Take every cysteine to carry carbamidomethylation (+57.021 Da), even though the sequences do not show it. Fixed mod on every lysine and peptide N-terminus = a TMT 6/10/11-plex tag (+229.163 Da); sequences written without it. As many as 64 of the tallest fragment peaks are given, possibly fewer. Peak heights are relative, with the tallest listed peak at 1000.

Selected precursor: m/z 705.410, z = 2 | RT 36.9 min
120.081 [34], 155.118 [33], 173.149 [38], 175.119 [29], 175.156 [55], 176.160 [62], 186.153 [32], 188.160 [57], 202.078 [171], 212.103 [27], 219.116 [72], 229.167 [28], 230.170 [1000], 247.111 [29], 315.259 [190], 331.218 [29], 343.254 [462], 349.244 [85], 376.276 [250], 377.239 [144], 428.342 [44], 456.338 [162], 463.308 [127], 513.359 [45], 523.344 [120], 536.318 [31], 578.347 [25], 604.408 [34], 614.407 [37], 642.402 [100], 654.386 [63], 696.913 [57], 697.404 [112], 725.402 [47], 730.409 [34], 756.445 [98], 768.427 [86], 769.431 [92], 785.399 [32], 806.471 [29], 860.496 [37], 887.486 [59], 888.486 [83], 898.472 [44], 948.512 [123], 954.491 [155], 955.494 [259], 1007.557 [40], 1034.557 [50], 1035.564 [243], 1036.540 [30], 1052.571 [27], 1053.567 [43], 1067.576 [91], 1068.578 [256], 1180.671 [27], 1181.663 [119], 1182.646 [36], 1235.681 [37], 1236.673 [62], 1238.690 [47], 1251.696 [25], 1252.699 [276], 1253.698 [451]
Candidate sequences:
- LIGENMFK	90%
Elemental formula: C59[13C]8H110N12[15N]2O16S | Monoisotopic mass: 1408.8154 Da | Intensity explained: 45% | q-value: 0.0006 | Precursor neutral mass: 1408.805 Da
What each peak is: 230.170 cleaved tag; 343.254 b1; 376.276 y1; 315.259 a1; 456.338 b2; 954.491 y6; 523.344 y2; 642.402 b4; 756.445 b5; 1067.576 y7; 768.427 y4; 654.386 y3; 887.486 b6; 1034.557 b7; 513.359 b3; 428.342 a2; 614.407 a4; 120.081 immonium F

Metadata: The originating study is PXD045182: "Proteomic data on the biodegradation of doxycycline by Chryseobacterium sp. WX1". Origin (species): Chryseobacterium sp. P567. Digestion of the proteins employed trypsin. For these measurements the instrument was Orbitrap Exploris 480 and fragmentation was done by HCD.